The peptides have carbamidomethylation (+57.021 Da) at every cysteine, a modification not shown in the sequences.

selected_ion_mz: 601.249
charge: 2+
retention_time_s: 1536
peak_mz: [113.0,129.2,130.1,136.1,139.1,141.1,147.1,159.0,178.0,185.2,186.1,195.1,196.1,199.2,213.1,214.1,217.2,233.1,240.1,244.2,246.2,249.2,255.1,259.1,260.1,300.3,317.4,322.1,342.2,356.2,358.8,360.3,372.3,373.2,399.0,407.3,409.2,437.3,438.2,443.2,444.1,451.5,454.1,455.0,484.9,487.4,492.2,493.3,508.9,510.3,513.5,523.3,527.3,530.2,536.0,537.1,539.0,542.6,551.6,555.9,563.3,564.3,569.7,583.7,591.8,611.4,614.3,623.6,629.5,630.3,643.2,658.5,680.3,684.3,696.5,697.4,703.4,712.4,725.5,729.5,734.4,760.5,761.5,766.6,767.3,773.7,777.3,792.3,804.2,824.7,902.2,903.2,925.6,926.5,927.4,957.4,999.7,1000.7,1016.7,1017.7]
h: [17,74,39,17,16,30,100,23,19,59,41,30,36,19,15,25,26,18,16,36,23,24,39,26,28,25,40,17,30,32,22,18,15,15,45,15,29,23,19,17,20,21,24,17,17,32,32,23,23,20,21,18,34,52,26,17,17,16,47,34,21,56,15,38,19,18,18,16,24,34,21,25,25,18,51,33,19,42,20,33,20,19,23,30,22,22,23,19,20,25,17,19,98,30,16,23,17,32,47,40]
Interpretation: EM[Oxidation]TGAGM[Oxidation]MDVK
Confidence: 0.80
Competing matches: EM[Oxidation]TGAGMM[Oxidation]DVK (0.15)
The doubt is over which residue is modified.
Species: Deinococcus radiodurans | Measured neutral mass: 1200.483 Da
Fragment assignments, assuming the first: 129.2 y(1)-H2O; 147.1 y(1); 246.2 y(2); 249.2 a(2); 259.1 b(2)-H2O; 360.3 b(3)-H2O; 407.3 a(4); 492.2 y(4); 563.3 b(6); 696.5 y(6); 824.7 y(8); 925.6 y(9); 926.5 y(9) iso1

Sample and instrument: The specimen is from Deinococcus radiodurans R1 = ATCC 13939 = DSM 20539. Experimental condition: strain: R1 (ATCC 13939); material: whole-cell lysate; genotype: wild type; treatment: 8-oxoG-modified RNA bait; medium: TGY; time: harvested at OD600 0.8; extract: RNA affinity pull-down eluate. Protease for the digest: trypsin. The spectra were recorded with HCD fragmentation. Expect fragment mass errors of up to 0.5 m/z.